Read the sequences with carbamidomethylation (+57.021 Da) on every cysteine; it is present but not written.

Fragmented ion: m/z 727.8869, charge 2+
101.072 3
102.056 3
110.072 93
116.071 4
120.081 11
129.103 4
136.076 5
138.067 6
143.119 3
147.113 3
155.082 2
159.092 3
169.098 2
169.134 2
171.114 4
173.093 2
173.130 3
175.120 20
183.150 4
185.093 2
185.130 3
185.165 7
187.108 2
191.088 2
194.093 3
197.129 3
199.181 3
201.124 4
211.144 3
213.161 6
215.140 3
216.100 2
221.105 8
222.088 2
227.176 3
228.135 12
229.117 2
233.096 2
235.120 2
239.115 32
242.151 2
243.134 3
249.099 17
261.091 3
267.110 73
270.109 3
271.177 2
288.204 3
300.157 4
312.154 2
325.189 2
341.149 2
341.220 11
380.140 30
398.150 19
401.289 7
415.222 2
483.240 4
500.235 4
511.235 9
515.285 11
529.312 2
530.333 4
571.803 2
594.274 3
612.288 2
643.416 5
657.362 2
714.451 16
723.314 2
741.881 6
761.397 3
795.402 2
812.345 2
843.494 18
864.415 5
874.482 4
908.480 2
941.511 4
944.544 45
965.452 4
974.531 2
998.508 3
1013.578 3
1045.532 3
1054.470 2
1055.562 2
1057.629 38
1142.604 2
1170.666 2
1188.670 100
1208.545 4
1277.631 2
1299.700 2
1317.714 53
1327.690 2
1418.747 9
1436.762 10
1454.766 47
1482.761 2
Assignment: HEMLTEALEIIR
Estimated confidence: 99%
Elemental formula: C63H107N17O20S | Calculated monoisotopic mass: 1453.7599 Da | Error: -0.4 ppm | Bonds covered: 11 of 11 | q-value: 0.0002 | From protein: F420-dependent glucose-6-phosphate dehydrogenase (fgd2, A0ABY3YS27) | Protein positions: 125-136 | Species: Streptomyces rimosus
Matched peaks: 102.056 is E immonium, 110.072 is H immonium, 175.120 is y1, 185.130 is int. AL, 197.129 is int. LT-H2O, 199.181 is int. II-CO, 215.140 is int. LT, 227.176 is int. II, 233.096 is int. EM-CO, 239.115 is a2, 243.134 is int. LE, 249.099 is b2-H2O, 261.091 is int. EM, 267.110 is b2, 271.177 is y2-NH3, 288.204 is y2, 380.140 is b3-H2O, 398.150 is b3, 401.289 is y3, 415.222 is int. LTEA, 483.240 is a4, 511.235 is b4, 530.333 is y4, 594.274 is b5-H2O, 612.288 is b5, 643.416 is y5, 714.451 is y6, 723.314 is b6-H2O, 843.494 is y7, 944.544 is y8, 1057.629 is y9, 1170.666 is y10-H2O, 1188.670 is y10, 1299.700 is y11-H2O, 1317.714 is y11, 1454.766 is precursor

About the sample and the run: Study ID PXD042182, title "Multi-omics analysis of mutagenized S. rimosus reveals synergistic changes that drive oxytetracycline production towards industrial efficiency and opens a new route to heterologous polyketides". Species of origin: Streptomyces rimosus subsp. rimosus. Recorded for this sample: material: cells. The digestion used trypsin. MS used: Q Exactive HF. Multiply charged fragments may be listed at their singly charged m/z, since the data were charge-deconvoluted.